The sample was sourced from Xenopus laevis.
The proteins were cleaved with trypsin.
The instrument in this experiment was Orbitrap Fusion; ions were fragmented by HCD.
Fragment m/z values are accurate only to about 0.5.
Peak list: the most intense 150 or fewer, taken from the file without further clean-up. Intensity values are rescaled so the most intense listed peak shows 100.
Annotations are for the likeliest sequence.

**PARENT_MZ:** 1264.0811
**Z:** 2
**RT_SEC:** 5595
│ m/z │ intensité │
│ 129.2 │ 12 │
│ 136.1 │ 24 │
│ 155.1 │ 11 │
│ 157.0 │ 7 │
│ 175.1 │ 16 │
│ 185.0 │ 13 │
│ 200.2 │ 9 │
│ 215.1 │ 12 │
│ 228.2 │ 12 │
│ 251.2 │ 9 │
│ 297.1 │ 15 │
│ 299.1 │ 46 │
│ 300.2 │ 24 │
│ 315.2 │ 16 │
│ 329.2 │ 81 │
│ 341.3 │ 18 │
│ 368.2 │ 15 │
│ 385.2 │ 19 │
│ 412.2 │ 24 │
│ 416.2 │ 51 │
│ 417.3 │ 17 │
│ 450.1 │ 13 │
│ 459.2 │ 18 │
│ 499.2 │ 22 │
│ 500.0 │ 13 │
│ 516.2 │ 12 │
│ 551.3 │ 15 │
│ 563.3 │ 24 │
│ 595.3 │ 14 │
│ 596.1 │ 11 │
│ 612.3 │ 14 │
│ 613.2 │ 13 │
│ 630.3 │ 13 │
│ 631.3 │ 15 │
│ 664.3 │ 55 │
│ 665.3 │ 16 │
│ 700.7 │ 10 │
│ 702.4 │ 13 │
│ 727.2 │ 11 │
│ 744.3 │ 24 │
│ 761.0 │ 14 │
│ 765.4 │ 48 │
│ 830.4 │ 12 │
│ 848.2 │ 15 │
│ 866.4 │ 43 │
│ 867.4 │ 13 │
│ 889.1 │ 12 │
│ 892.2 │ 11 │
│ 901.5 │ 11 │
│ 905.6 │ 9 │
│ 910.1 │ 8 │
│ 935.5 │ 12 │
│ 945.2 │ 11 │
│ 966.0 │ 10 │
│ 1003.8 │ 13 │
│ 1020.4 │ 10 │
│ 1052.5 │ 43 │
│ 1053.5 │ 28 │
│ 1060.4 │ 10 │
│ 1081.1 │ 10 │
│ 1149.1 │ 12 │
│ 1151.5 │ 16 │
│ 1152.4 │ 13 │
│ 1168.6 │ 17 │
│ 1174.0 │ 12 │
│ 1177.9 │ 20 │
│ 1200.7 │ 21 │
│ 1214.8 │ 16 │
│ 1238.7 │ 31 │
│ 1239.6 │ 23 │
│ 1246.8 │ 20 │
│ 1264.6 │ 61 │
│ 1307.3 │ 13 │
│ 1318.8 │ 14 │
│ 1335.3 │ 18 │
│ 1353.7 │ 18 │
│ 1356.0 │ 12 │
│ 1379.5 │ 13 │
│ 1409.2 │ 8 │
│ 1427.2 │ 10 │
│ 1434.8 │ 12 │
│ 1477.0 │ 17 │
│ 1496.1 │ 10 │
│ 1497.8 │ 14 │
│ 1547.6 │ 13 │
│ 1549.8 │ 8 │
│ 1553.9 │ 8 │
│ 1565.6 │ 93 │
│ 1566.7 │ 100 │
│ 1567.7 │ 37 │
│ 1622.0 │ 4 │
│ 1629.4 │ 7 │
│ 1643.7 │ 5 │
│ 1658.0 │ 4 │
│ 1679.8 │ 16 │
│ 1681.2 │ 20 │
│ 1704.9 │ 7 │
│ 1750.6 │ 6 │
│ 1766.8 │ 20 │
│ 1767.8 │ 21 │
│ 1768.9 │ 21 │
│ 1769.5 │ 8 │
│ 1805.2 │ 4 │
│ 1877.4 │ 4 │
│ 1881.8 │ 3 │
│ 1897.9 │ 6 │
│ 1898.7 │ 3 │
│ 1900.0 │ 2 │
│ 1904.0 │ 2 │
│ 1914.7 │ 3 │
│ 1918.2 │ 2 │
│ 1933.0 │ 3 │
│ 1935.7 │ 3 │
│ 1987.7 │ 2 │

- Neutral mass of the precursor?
  That works out to 2526.148 Da: (m/z − 1.00728) × 2.

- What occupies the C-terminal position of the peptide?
  R, arginine.

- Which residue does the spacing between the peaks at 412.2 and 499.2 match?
  gap=87.0; residue=serine (S); residue mass=87.0

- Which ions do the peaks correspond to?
  y1 (175.1) | b2 (185.0) | y2-NH3 (215.1) | b3 (299.1) | y3 (329.2) | b4 (412.2) | y4 (416.2) | y4 isotope (417.3) | b5 (499.2) | y5 (563.3) | b6-H2O (612.3) | b6 (630.3) | y6 (664.3) | y6 isotope (665.3) | b7-NH3 (744.3) | y7 (765.4) | b8-H2O (830.4) | y8 (866.4) | y8 isotope (867.4) | y9 (1052.5) | y9 isotope (1053.5) | y10 (1151.5) | y10 isotope (1152.4) | y11 (1238.7) | y11 isotope (1239.6) | y12 (1353.7) | y14-H2O (1547.6) | y14 (1565.6) | y14 isotope (1566.7) | b15-H2O (1643.7) | y15 (1679.8) | y16 (1766.8) | y16 isotope (1767.8) | y17 (1897.9) | y17 isotope (1898.7)

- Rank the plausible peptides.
  LANLSMMSNPDDSVWTTTFSPGR
Confidence in the match: 99%
Not ruled out: nothing close

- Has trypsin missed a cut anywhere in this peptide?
  No missed sites.

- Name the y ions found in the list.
  y1, y3, y4, y5, y6, y7, y8, y9, y10, y11, y12, y14, y15, y16 and y17.

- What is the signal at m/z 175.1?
  m/z: 175.1 | Ion: y1 | Description: the last residue (R), charge 1+